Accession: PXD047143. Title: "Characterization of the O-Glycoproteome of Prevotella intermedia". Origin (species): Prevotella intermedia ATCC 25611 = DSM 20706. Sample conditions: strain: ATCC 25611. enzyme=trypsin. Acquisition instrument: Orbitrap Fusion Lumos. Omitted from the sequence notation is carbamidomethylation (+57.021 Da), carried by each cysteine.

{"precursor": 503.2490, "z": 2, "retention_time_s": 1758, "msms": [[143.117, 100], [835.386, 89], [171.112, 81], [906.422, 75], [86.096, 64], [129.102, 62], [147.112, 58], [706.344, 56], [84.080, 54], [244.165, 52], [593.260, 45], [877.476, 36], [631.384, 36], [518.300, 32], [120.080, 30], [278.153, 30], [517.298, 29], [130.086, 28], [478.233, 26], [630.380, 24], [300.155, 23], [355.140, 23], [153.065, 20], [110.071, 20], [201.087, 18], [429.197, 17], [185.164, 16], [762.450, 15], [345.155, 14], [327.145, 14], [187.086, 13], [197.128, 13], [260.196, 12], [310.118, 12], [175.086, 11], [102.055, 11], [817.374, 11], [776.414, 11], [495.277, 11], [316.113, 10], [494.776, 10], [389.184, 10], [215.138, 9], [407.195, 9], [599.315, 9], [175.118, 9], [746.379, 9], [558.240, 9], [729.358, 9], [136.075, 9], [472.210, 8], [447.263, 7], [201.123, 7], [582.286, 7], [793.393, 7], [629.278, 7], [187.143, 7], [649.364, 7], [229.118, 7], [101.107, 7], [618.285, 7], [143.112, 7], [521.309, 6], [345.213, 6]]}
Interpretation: VAELDAEMK - very high
Modifications: none; Formula: C42H72N10O16S; Mass error: -1.4 ppm; Cleavages seen: 8 of 8; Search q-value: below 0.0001
Marked peaks:
147.112	y(1)
278.153	y(2)
407.195	y(3)
478.233	y(4)
593.260	y(5)
706.344	y(6)
835.386	y(7)
906.422	y(8)
171.112	b(2)
300.155	b(3)
129.102	y(1)-18
130.086	y(1)-17
389.184	y(3)-18
817.374	y(7)-18
143.117	a(2)
201.087	internal AE
201.123	internal LD-28
229.118	internal LD
316.113	internal DAE
429.197	internal AELD
84.080	imm. K-17
86.096	imm. L/I
101.107	imm. K
102.055	imm. E